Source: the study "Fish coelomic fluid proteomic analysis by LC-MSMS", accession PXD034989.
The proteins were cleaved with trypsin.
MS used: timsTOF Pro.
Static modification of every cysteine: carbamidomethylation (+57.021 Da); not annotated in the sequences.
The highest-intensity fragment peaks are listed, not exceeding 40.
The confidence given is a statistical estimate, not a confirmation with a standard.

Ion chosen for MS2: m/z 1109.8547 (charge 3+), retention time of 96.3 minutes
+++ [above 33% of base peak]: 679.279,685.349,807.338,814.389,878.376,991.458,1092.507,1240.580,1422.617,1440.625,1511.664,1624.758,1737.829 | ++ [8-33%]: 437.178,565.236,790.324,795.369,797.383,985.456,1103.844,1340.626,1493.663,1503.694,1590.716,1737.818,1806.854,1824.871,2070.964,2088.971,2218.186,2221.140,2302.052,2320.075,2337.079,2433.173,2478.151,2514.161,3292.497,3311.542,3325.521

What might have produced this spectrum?
- AAVSDQLENTYTM(ox)ALLSYTFTLAQNQDM(ox)R: 0.99

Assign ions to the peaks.
1511.664: b14, 878.376: y7, 807.338: y6, 1422.617: b13-H2O, 1092.507: y9, 1624.758: b15, 685.349: b7, 814.389: b8, 1440.625: b13, 679.279: y5, 991.458: y8, 1737.829: b16, 1806.854: b17-H2O, 1590.716: y13, 2070.964: b19-H2O, 2337.079: b21, 1824.871: b17, 437.178: y3, 565.236: y4, 2320.075: b21-NH3, 2088.971: b19, 2514.161: y21, 1103.844: parent-H2O^3, 1503.694: y12, 1340.626: y11, 1493.663: b14-H2O

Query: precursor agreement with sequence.
Calc. m/z 1109.8551, error -0.4 ppm.

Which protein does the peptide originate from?
Alpha-2-macroglobulin-like protein 1 (A0A8C7UEI2, Oncorhynchus mykiss), residues 1069 to 1097; the same sequence is also encoded elsewhere (other genes: 1).

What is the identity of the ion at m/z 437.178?
The ion at m/z 437.178 is y3, corresponding to the last 3 residues (DMR), charge 1+.

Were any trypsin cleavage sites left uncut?
None present.